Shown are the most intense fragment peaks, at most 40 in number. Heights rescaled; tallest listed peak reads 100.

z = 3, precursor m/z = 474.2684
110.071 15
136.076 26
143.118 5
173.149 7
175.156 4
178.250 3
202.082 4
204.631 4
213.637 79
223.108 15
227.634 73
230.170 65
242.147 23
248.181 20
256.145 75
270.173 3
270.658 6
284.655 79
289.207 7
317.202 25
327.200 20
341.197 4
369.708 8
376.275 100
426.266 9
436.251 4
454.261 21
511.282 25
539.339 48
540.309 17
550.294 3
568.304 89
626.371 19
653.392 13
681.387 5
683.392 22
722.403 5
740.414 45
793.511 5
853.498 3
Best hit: (+229.16)-SHGGLGGSYK(+229.16)
ID confidence: near certain
Mass error: -3.0 ppm
Intensity explained: 81%
Bond coverage: 9 of 9
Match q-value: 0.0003
Species: Bos taurus
Stretches of unproven order: none
Peak annotations:
110.071 15 imm H
136.076 26 imm Y
143.118 5 n/a
173.149 7 n/a
175.156 4 n/a
178.250 3 n/a
202.082 4 int GGS
204.631 4 n/a
213.637 79 n/a
223.108 15 n/a
227.634 73 b2^2
230.170 65 intact tag
242.147 23 n/a
248.181 20 n/a
256.145 75 b3^2
270.173 3 y2^2
270.658 6 n/a
284.655 79 b4^2
289.207 7 a1
317.202 25 b1
327.200 20 n/a
341.197 4 b5^2
369.708 8 b6^2
376.275 100 y1
426.266 9 a2
436.251 4 b2-18
454.261 21 b2
511.282 25 b3
539.339 48 y2
540.309 17 a4
550.294 3 b4-18
568.304 89 b4
626.371 19 y3
653.392 13 a5
681.387 5 b5
683.392 22 y4
722.403 5 y5-18
740.414 45 y5
793.511 5 n/a
853.498 3 y6

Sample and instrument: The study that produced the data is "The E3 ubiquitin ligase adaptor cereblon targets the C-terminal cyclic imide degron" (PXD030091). Species in the dataset: Homo sapiens and Bos taurus. Recorded for this sample: material: eye lens; extract: tryptic peptides, high-pH reversed-phase fraction; fraction: 4. Digestion enzyme: trypsin. The instrument in this experiment was Orbitrap Fusion Lumos; ions were fragmented by HCD.